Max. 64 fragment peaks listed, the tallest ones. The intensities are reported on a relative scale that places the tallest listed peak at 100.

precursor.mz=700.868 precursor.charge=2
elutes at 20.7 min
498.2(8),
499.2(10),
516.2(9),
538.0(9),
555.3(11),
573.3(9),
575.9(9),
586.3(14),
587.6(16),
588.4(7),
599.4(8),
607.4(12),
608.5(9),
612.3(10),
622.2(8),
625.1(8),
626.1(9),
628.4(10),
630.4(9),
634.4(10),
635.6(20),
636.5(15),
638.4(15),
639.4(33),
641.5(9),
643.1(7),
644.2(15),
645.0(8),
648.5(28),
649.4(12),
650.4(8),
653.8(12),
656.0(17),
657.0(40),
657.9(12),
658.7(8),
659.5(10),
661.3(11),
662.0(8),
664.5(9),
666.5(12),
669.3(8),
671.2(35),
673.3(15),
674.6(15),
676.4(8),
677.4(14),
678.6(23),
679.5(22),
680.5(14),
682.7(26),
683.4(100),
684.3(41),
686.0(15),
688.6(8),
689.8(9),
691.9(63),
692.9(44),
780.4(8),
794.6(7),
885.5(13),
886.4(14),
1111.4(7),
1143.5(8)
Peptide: EKEEPLNEKVVS - 90%
Modifications: none
Elemental formula: C60H101N15O23
Calculated mass: 1399.7195 Da
Bonds covered: 2 of 11
Source protein: Mitochondrial inner membrane m-AAA protease component AFG3L2 (Afg3l2, Q8JZQ2)
Location: 791-802
Organism: Mus musculus
Peak identities: 498.2: b4-H2O, 499.2: b4-NH3, 516.2: b4, 691.9: parent-H2O²⁺, 885.5: y8, 1143.5: y10

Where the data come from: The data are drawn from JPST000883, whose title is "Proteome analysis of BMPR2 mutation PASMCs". Species sampled: Mus musculus. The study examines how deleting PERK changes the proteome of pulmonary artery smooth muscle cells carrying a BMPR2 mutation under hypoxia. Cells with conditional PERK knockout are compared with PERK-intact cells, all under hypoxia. Experimental condition: material: pulmonary artery smooth muscle cells; genotype: BMPR2 mutant, PERK conditional knockout; treatment: hypoxia. Enzyme: trypsin. Data acquired on Orbitrap Fusion ETD. The fragment scans are low resolution (about ±0.5 m/z).